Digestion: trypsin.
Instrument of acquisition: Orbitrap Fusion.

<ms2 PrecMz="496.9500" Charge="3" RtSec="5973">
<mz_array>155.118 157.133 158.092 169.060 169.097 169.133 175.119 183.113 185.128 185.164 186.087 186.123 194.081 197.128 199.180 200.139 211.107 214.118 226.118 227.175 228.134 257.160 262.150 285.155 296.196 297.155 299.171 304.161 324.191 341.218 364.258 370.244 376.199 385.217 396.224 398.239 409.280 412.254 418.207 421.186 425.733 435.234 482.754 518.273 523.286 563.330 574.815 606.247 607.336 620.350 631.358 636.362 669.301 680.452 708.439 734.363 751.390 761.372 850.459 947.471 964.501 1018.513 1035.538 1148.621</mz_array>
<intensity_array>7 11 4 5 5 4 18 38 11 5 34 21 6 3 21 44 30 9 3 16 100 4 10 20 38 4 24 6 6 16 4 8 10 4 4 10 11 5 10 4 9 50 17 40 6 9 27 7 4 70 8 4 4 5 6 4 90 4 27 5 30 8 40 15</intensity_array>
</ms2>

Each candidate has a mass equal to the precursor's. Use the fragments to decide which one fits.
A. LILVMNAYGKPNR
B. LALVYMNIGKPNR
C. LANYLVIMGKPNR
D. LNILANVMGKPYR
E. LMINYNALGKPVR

Option: D; peptide: LNILANVMGKPYR.

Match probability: 0.99
Fragment assignments: LA-CO internal (157.13), y1-NH3 (158.09), y1 (175.12), LA internal (185.13), AN internal (186.09), GK internal (186.12), IL-CO internal (199.18), a2 (200.14), b2-NH3 (211.11), NV internal (214.12), IL internal (227.18), b2 (228.13), ANV internal (285.16), LAN internal (299.17), b3-NH3 (324.19), b3 (341.22), y6 2+ (376.20), LANV internal (398.24), NILA internal (412.25), y3-NH3 (418.21), y7 2+ (425.73), y3 (435.23), y8 2+ (482.75), y9 2+ (518.27), y4 (563.33), y10 2+ (574.82), y5 (620.35), y11 2+ (631.36), y6-NH3 (734.36), y6 (751.39), y7 (850.46), y8-NH3 (947.47), y8 (964.50), y9-NH3 (1018.51), y9 (1035.54), y10 (1148.62)